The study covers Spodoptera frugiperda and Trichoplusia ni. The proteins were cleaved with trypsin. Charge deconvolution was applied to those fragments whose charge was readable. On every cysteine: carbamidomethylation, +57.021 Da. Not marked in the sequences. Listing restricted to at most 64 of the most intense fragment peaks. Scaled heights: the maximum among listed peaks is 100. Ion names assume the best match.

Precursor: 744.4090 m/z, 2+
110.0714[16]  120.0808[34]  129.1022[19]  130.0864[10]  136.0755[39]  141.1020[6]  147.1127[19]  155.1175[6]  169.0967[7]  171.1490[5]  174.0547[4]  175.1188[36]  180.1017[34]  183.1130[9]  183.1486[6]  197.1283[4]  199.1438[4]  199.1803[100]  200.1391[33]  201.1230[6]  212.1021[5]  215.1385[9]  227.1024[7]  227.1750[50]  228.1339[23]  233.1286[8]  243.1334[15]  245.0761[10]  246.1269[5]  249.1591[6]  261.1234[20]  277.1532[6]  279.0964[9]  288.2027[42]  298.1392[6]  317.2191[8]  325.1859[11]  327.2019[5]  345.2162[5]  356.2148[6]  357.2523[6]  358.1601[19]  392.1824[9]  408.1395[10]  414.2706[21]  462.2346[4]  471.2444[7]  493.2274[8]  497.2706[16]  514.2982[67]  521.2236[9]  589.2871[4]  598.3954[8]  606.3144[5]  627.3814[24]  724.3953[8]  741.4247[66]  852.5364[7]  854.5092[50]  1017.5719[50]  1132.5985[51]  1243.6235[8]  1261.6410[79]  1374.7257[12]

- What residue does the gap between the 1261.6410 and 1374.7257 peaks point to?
  For a gap of 113.0847, the match is leucine or isoleucine (L/I), with residue mass 113.0841.

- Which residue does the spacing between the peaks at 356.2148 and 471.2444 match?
  Gap 115.0296: aspartate (D), residue mass 115.0269.

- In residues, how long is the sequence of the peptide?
  Peptide length = 12 residues.

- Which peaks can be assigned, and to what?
  175.1188: y1 +R | 288.2027: y2 +L | 514.2982: y4 +PE | 627.3814: y5 +L | 741.4247: y6 +N | 854.5092: y7 +L | 1017.5719: y8 +Y | 1132.5985: y9 +D | 1261.6410: y10 +E | 1374.7257: y11 +L | 227.1750: b2 +IL | 356.2148: b3 +E | 471.2444: b4 +D | 497.2706: y4-NH3 | 724.3953: y6-NH3 | 1243.6235: y10-H2O | 199.1803: a2 | 200.1391: int. LN-CO | 215.1385: int. LE-CO | 227.1024: int. PE | 228.1339: int. LN | 243.1334: int. LE | 245.0761: int. ED | 249.1591: int. YL-CO | 277.1532: int. YL | 279.0964: int. DY | 325.1859: int. NLP | 358.1601: int. LED | 392.1824: int. DYL | 408.1395: int. EDY | 521.2236: int. LEDY | 136.0755: imm Y

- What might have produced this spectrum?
  ILEDYLNLPELR
Reliability: 99%
Next best: none

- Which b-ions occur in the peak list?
  b2, b3 and b4.